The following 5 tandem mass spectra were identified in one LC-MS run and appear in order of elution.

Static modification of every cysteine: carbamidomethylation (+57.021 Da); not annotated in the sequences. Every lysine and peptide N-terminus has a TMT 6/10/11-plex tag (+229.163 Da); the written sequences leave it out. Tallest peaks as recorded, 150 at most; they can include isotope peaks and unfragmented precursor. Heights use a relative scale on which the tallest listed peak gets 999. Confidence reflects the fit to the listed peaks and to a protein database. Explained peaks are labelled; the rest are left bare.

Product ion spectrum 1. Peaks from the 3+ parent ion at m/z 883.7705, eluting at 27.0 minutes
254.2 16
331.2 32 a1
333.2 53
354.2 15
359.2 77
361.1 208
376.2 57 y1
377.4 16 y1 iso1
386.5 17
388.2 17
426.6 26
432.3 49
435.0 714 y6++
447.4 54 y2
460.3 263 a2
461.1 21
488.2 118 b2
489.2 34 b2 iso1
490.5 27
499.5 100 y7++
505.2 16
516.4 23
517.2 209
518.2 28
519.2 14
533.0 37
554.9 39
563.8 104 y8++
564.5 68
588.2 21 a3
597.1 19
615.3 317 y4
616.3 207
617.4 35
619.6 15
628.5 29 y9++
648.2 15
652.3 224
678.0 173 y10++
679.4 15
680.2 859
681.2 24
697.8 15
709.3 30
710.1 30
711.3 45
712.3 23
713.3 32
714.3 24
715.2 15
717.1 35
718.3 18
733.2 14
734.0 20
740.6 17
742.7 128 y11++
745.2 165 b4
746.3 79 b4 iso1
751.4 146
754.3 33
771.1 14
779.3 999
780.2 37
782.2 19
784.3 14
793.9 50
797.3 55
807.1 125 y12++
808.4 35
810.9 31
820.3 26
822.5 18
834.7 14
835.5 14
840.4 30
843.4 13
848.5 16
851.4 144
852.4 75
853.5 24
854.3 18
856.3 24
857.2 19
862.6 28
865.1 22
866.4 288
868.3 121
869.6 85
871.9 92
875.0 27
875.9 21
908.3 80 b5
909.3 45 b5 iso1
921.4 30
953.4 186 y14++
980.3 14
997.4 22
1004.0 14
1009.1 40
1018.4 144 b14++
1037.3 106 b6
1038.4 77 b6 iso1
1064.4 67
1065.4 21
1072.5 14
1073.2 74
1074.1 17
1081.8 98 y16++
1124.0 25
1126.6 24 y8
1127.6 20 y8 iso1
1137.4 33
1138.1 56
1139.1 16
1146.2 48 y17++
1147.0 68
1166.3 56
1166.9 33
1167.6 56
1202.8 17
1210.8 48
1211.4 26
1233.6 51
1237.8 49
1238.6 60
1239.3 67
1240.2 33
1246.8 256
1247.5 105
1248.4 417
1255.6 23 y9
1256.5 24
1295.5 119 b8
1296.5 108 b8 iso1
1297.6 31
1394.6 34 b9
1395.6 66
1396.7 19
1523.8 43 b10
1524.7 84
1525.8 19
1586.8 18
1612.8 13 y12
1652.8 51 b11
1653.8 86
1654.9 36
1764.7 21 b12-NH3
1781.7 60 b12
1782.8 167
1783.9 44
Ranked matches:
1. EEQEYEEEVEEEPRPAAK	99%
Elemental formula: C108[13C]8H179N25[15N]2O43 | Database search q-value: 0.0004 | Protein match: Band 4.1-like protein 2 (EPB41L2, O43491) | Taxon: Homo sapiens

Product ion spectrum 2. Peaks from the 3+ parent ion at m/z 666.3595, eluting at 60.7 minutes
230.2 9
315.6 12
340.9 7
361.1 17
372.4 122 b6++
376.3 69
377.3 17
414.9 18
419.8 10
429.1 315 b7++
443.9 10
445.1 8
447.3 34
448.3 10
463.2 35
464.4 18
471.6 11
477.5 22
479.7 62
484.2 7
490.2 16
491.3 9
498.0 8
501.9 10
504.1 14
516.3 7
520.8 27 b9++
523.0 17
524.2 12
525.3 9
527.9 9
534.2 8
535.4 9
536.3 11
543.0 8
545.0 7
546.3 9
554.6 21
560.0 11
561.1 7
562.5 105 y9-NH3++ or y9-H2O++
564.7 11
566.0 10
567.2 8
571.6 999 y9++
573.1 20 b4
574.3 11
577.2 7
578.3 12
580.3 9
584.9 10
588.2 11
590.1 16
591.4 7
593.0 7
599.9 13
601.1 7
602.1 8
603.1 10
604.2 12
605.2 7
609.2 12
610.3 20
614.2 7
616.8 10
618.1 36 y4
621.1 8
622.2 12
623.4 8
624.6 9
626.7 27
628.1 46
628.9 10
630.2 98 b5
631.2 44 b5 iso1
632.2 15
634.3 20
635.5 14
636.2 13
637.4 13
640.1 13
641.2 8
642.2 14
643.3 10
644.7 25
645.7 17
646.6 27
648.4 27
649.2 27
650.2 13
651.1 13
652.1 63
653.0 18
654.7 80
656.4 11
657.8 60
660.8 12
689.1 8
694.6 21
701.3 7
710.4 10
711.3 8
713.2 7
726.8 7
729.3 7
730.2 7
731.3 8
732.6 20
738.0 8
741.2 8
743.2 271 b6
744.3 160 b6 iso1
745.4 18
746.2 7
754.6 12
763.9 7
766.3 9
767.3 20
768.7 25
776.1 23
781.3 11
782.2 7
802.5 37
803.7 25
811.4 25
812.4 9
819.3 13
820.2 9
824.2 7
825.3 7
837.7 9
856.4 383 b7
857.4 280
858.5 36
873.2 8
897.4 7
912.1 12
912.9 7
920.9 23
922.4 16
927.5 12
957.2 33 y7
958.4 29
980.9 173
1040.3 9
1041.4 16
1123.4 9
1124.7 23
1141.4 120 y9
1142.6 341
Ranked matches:
1. NGTAGLIPSPELQEWR	99%
Elemental formula: C86[13C]4H142N23[15N]O27 | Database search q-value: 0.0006 | Protein match: Peripheral plasma membrane protein CASK (CASK, O14936) | Taxon: Homo sapiens

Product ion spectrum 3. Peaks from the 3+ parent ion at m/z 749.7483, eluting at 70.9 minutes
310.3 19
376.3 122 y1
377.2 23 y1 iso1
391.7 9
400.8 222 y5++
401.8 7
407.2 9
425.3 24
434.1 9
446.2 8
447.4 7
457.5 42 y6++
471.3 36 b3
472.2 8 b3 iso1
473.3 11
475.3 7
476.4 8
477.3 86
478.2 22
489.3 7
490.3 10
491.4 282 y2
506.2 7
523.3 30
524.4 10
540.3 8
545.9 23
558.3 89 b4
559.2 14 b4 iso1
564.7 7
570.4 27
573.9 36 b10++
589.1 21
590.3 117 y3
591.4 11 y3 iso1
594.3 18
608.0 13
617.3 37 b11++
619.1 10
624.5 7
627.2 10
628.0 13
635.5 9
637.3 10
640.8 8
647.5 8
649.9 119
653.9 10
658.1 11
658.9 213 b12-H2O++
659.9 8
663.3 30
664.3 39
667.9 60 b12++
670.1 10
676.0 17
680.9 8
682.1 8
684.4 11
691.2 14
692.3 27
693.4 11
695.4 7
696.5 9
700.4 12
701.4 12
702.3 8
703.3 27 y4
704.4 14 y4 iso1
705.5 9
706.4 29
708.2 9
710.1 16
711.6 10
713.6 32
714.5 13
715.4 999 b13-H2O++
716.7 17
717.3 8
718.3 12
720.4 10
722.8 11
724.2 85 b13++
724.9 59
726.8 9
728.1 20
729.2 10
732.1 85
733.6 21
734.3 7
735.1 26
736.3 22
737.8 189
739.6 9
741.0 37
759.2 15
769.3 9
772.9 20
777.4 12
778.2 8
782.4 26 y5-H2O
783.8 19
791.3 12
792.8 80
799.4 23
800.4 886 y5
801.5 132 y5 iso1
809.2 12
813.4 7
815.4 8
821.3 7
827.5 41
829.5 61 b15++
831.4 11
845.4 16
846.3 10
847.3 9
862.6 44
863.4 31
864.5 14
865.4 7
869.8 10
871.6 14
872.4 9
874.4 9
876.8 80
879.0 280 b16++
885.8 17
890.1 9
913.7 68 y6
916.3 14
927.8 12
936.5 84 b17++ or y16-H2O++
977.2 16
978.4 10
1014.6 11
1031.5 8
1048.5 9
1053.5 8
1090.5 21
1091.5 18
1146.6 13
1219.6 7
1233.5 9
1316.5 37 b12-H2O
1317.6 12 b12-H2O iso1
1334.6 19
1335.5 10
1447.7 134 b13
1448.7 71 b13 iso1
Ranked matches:
1. GALSPGGFDDSTLPLVDK	99%
Elemental formula: C95[13C]8H165N21[15N]2O32 | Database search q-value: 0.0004 | Protein match: Splicing regulator ARVCF (ARVCF, O00192) | Taxon: Homo sapiens

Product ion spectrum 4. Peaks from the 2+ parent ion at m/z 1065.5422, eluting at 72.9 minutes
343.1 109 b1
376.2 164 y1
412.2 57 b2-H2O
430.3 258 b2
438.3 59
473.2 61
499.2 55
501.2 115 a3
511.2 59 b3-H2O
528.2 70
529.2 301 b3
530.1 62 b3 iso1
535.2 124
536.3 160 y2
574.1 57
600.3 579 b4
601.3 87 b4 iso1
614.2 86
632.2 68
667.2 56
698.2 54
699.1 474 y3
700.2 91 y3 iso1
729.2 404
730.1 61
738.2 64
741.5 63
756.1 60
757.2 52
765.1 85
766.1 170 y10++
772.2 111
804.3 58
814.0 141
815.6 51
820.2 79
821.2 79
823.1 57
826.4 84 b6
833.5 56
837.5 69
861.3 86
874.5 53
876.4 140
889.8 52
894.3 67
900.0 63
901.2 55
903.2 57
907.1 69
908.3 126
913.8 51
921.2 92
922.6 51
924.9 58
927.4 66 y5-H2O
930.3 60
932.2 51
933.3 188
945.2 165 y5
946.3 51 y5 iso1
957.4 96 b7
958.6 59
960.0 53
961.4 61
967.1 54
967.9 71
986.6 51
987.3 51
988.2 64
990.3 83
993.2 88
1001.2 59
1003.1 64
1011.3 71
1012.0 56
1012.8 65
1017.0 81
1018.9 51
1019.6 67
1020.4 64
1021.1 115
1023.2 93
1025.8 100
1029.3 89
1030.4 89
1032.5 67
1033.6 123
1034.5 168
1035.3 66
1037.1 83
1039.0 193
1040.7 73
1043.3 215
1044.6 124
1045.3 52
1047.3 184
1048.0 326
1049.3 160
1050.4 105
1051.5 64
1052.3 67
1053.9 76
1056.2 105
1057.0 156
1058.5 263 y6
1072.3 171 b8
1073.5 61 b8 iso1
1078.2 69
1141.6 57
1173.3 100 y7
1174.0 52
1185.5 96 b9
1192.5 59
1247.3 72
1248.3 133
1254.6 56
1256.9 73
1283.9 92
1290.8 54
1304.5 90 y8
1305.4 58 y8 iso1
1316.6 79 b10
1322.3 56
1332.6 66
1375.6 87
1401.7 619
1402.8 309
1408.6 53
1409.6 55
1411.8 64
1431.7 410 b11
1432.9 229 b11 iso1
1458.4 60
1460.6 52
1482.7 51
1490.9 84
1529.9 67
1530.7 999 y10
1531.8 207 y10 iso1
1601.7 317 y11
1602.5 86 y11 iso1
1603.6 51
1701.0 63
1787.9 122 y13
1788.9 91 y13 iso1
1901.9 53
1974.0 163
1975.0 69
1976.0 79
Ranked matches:
1. LSVAPEMDIMDYCK	99%
Elemental formula: C87[13C]8H154N18[15N]2O28S3 | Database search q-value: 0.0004 | Protein match: Ubiquitin thioesterase otulin (OTULIN, Q96BN8) | Taxon: Homo sapiens

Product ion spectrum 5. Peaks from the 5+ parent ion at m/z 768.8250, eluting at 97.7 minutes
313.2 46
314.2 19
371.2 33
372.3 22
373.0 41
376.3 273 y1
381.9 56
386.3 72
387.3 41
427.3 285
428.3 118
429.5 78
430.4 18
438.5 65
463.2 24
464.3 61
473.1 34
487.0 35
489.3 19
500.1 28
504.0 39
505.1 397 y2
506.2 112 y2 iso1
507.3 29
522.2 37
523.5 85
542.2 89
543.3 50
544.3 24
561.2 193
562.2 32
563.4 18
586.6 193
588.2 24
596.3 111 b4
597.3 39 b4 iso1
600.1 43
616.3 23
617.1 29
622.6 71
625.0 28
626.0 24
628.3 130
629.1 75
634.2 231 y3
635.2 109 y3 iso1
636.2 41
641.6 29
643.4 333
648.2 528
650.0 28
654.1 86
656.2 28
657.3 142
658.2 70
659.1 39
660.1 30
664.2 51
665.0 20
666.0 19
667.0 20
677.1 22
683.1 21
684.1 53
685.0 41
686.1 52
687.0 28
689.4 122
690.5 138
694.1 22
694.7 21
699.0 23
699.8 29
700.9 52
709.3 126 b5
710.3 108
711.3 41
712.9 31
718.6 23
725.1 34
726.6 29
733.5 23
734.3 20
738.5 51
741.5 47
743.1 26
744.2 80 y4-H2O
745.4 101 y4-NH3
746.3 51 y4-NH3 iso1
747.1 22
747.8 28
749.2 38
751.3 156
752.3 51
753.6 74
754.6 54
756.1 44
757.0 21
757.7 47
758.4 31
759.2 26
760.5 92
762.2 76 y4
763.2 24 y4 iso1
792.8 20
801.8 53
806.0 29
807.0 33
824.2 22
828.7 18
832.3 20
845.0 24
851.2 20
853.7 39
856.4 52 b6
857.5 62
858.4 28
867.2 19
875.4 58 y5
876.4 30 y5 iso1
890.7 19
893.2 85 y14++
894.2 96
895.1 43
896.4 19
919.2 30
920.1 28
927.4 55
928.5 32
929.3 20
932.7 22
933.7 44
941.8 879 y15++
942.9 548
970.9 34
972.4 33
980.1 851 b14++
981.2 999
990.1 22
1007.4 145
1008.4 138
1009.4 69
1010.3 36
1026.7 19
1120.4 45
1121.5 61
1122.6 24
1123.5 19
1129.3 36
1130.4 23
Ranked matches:
1. GVPIIFADELDDSKPPPSSSMPLILQEEK	99%
Elemental formula: C165[13C]12H286N35[15N]3O53S | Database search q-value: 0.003 | Protein match: Dystroglycan 1 (DAG1, Q14118) | Taxon: Homo sapiens

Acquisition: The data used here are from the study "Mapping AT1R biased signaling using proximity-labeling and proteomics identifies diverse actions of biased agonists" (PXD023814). The sample is from Homo sapiens. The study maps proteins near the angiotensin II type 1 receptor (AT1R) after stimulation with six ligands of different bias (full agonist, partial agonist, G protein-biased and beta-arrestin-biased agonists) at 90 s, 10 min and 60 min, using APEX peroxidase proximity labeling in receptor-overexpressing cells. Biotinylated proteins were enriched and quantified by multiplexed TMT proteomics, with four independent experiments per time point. Conditions of this sample: material: cells (streptavidin-enriched proximity-labeled proteins); genotype: doxycycline-inducible AT1R-APEX overexpression; extract: biotin-streptavidin enrichment; method: TMT multiplexed labeling, Orbitrap. The proteins were cleaved with trypsin. Fragmentation mode: CID. MS2 resolution: low (0.5 m/z tolerance).